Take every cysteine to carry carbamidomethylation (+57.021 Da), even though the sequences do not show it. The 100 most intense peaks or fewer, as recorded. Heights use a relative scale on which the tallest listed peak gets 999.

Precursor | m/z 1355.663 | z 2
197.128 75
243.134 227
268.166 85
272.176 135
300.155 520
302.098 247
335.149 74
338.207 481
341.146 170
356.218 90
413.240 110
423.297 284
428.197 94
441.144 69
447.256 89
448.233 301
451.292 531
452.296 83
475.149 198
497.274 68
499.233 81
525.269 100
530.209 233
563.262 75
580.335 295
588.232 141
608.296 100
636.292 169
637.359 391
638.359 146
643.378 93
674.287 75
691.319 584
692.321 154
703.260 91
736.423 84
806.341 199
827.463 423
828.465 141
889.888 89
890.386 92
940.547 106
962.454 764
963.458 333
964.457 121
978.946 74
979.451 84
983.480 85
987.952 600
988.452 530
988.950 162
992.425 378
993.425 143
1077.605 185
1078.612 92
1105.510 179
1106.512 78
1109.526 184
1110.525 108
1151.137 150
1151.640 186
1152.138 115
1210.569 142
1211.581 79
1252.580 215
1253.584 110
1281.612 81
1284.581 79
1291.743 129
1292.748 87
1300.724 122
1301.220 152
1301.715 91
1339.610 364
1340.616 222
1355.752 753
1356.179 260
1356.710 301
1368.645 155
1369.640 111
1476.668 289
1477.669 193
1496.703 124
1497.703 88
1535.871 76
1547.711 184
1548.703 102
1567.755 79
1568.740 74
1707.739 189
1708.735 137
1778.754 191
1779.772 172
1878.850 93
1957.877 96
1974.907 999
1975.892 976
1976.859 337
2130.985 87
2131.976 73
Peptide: [-17.0265]-QLLLEGVPVACAHSFIWDQDICR [0.99]
Calculated monoisotopic mass: 2709.3043 Da; Intensity explained: 53%; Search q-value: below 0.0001; Protein match: Processing of 1, ribonuclease P/MRP family, (S. cerevisiae) (Pop1, Q8K205); Location: 568-590; Residues the ladder does not order: Q1-L3, P8-V9, C22-R23
Annotation: a2 at 197.128 | int LE at 243.134 | int PVA at 268.166 | int LEG at 300.155 | y2 at 335.149 | b3 at 338.207 | int LLE at 356.218 | int LLEG at 413.240 | a4 at 423.297 | int PVAC at 428.197 | y3 at 448.233 | b4 at 451.292 | b4 iso1 at 452.296 | int PVACA at 499.233 | y4 at 563.262 | b5 at 580.335 | int PVACAH at 636.292 | b6 at 637.359 | b6 iso1 at 638.359 | y5-17 at 674.287 | y5 at 691.319 | y5 iso1 at 692.321 | b7 at 736.423 | y6 at 806.341 | y14^2 at 889.888 | y14^2 iso1 at 890.386 | y16-18^2 at 978.946 | y16-18^2 iso1 at 979.451 | y16^2 at 987.952 | y16^2 iso1 at 988.452 | y16^2 iso2 at 988.950 | y7 at 992.425 | y7 iso1 at 993.425 | y8 at 1105.510 | y8 iso1 at 1106.512 | y9 at 1252.580 | y9 iso1 at 1253.584 | y10 at 1339.610 | y10 iso1 at 1340.616 | y11 at 1476.668 | y11 iso1 at 1477.669 | y12 at 1547.711 | y12 iso1 at 1548.703 | y13 at 1707.739 | y13 iso1 at 1708.735 | y16-17 at 1957.877 | y16 at 1974.907 | y18 at 2130.985 | y18 iso1 at 2131.976

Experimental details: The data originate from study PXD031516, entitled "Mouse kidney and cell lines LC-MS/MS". The sample comes from Mus musculus. Sample details: genotype: wild type. The peptides come from proteins digested with trypsin. The data were collected using HCD fragmentation.